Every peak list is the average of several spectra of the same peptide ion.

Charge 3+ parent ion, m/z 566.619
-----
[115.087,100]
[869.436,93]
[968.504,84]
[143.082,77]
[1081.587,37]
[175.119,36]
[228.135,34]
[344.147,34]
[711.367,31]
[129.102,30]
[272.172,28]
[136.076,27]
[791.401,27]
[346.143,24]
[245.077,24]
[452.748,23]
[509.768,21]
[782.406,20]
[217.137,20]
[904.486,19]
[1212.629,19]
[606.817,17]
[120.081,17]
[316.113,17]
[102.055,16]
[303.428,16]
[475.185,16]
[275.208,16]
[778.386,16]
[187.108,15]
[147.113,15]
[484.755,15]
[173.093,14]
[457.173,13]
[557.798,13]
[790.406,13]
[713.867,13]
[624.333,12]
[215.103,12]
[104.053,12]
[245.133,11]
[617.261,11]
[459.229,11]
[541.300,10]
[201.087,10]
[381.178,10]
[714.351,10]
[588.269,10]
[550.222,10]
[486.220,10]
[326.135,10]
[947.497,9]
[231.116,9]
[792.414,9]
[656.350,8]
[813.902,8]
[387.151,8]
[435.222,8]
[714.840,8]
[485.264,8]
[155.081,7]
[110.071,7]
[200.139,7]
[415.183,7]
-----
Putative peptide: AAEDVMIVSASGYEKK - almost certain, 99%
Monoisotopic mass: 1696.8342 Da
Explained intensity: 73%
Cleavages seen: 13 of 15
Ion assignments:
115.09,a2+
869.44,y8+
968.50,y9+
143.08,b2+
1081.59,y10+
344.15,int. EDV
711.37,y6+
129.10,y1-H2O+
136.08,imm Y
346.14,int. DVM
245.08,int. ED
782.41,y7+
217.14,int. MI-CO
1212.63,y11+
606.82,y11++
316.11,int. AED
102.06,imm E
475.19,int. EDVM
275.21,y2+
778.39,y14++
187.11,int. VS
147.11,y1+
484.76,y9++
173.09,int. AE-CO
713.87,y13++
624.33,y5+
215.10,int. DV
104.05,imm M
245.13,int. MI
617.26,b6+
459.23,int. DVMI
541.30,y10++
201.09,int. AE
486.22,b5+
326.14,int. EDV-H2O
231.12,int. VM
656.35,y12++
813.90,y15++
387.15,b4+
435.22,y8++
485.26,y9++ iso1
415.18,int. AEDV

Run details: The material is from Escherichia coli. The experiment used HCD for fragmentation.